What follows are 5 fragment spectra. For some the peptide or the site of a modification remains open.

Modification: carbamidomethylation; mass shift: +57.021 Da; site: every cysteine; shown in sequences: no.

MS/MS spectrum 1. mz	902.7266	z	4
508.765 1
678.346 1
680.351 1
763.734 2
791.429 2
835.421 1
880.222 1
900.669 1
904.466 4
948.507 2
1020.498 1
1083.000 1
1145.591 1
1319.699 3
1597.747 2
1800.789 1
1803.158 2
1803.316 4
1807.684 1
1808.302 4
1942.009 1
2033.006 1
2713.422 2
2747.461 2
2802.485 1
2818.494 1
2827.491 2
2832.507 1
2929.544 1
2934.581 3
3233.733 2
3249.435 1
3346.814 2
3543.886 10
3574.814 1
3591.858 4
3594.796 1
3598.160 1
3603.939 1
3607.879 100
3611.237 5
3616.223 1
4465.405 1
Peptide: NM[Oxidation]LEAVHIIHQHGIVHSDLKPANFVIVDGM[Oxidation]LK
Conf.: tentative
Runners-up: n/a
Fragment assignments:
678.35,y6
763.73,b20³⁺
791.43,y7
1020.50,b9-NH3
1319.70,y12
2934.58,y26
3233.73,y29
3346.81,y30
3607.88,prec

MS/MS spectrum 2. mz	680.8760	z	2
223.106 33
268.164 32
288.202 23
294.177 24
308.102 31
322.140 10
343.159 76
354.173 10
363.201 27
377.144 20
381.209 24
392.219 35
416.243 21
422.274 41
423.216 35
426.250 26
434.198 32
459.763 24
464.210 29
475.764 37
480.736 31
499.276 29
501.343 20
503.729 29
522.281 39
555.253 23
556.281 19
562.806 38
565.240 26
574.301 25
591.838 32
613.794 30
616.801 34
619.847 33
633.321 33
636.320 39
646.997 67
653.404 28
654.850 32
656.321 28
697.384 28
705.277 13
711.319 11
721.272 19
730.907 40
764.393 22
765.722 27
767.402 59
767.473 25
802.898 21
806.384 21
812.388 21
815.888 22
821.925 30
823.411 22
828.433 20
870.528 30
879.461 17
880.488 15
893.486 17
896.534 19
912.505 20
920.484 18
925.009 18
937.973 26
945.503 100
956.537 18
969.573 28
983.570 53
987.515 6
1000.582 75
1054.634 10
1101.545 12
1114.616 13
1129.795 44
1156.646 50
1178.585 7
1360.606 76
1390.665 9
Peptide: none found

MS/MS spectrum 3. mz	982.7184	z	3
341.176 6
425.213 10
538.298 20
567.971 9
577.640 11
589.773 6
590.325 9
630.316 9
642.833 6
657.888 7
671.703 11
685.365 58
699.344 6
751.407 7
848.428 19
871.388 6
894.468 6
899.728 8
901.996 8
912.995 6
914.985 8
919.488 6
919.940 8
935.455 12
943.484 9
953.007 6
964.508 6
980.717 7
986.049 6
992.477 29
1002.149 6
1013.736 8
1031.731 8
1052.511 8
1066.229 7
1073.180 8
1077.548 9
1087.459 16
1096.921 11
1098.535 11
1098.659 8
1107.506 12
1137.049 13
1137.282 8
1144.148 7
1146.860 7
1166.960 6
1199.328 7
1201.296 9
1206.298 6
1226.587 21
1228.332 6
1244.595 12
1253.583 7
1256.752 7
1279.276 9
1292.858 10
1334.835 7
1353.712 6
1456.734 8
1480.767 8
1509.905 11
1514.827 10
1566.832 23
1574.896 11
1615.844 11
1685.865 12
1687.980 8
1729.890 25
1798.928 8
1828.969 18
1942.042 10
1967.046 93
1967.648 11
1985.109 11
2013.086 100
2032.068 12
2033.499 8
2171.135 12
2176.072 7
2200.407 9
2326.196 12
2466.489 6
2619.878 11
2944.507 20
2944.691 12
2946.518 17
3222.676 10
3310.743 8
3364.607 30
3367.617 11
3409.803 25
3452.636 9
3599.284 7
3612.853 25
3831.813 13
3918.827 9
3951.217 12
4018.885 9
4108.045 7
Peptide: no reliable match

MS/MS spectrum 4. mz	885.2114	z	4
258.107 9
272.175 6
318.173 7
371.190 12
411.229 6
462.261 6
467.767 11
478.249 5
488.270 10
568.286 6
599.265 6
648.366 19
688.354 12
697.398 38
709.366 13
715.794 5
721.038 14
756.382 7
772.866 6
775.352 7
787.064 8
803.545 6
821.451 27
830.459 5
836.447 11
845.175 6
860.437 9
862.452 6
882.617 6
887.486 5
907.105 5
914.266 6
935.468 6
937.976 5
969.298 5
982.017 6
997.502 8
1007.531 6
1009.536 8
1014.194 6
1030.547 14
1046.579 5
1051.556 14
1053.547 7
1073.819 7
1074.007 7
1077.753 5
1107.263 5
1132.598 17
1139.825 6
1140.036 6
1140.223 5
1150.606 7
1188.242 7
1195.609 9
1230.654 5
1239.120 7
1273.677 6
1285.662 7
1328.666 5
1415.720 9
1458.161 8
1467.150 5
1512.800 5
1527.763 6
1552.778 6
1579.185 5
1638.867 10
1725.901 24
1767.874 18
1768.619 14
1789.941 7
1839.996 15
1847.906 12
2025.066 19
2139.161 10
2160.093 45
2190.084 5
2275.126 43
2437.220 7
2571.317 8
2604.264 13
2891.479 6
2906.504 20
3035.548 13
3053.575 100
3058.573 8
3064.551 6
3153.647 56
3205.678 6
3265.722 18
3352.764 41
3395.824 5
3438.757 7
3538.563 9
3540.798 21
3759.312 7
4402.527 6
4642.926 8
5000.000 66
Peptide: LHTLENLLESIDPTLESWGAHLIAACQHLQK
Conf.: fairly confident
Runners-up: n/a
Fragment assignments:
411.23,b7²⁺
467.77,b8²⁺
478.25,y8²⁺
688.35,y18³⁺
821.45,b7
836.45,b15-H2O²⁺
860.44,y15²⁺
1132.60,b10-H2O
1150.61,b10
1415.72,y25²⁺
2160.09,y19
2275.13,y20
2604.26,y23

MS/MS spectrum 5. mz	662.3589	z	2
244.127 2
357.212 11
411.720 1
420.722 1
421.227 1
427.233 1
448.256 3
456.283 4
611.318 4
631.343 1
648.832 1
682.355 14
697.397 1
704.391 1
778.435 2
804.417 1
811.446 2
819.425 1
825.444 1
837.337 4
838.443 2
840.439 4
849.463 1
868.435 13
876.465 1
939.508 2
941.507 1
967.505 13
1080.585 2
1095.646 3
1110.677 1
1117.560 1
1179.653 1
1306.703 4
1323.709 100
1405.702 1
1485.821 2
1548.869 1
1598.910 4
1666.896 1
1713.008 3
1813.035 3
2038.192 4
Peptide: none found

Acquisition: Sample: Mus musculus. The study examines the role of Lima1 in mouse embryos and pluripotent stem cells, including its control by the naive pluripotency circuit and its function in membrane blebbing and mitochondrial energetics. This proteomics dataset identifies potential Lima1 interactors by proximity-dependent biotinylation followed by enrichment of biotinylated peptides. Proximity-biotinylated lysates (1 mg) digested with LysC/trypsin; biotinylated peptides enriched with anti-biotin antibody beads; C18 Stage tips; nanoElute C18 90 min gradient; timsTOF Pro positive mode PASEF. enzyme=trypsin. MS used: timsTOF Pro. Fragment peaks have been charge-reduced to 1+ wherever their charge could be determined.